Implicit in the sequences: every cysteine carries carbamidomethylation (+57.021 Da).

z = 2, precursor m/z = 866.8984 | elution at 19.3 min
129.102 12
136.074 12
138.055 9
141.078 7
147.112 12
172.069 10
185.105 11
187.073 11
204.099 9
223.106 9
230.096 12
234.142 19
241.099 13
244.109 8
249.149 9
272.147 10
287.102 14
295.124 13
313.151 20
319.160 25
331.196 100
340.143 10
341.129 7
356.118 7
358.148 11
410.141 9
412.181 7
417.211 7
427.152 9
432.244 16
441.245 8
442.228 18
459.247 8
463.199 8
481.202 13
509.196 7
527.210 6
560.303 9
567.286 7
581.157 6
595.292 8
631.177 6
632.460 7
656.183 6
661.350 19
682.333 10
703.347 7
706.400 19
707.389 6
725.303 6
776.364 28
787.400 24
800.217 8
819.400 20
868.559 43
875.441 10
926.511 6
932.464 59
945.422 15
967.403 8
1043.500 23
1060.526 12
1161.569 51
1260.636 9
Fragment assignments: 147.11 is y1, 234.14 is y2, 331.20 is y3, 560.30 is y5, 661.35 is y6, 875.44 is y8, 932.46 is y9, 1060.53 is y10, 1161.57 is y11, 1260.64 is y12, 187.07 is b2, 129.10 is y1-18, 441.25 is y4-18, 442.23 is y4-17, 1043.50 is y10-17, 172.07 is GN internal, 313.15 is QPS internal
Likeliest peptide: ADGNS[+27.9949]VTQGVDTTQPSK
Reliability: about even
Other candidates: [+27.9949]-ADGNSVTQGVDTTQPSK (less likely)

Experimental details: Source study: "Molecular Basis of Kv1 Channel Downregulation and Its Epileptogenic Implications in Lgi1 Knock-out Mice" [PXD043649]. The sample was obtained from Mus musculus. The sample: extract: anti-Kv1.2 immunoprecipitate (CHAPS-solubilised). Cleaved with trypsin. Spectrometer: Q Exactive.